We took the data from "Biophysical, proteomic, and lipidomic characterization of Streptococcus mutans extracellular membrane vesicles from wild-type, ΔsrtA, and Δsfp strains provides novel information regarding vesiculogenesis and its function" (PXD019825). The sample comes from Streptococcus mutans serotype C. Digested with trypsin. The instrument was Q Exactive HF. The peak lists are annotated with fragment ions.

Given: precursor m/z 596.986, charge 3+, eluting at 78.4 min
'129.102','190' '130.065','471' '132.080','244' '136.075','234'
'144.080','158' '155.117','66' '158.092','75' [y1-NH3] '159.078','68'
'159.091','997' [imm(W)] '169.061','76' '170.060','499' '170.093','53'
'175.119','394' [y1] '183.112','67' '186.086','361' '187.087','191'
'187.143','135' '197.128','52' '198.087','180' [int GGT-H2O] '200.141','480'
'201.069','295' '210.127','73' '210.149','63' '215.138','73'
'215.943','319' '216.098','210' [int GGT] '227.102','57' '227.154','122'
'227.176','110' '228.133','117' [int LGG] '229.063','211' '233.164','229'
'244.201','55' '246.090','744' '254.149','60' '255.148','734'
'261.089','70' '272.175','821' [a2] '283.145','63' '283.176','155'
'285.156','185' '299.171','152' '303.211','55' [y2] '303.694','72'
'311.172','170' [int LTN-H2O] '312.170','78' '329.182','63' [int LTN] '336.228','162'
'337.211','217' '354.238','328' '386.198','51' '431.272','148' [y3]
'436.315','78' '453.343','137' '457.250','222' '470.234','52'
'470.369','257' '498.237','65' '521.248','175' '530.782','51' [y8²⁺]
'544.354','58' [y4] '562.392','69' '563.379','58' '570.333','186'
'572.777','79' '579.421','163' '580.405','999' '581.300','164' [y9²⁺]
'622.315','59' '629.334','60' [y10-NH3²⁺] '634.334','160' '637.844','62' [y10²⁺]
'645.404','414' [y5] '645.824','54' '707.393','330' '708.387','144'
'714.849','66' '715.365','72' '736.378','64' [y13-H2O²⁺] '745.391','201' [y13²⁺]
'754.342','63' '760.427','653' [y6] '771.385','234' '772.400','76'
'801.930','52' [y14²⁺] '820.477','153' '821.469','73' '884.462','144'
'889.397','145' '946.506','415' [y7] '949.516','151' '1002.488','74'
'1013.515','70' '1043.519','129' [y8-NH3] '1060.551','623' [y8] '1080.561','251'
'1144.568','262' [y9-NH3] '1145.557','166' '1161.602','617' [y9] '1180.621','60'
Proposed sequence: WLGGTLTNWDTIQKR
Confidence: 0.99
Formula: C81H125N23O23 | Calculated mass: 1787.9319 Da | Share of listed intensity explained: 35% | Backbone bonds with an ion: 12 of 14 | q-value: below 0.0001 | From protein: Small ribosomal subunit protein uS2 (rpsB, Q8DS11) | Protein positions: 96-110 | Organism: Streptococcus mutans | Measured neutral mass: 1787.936 Da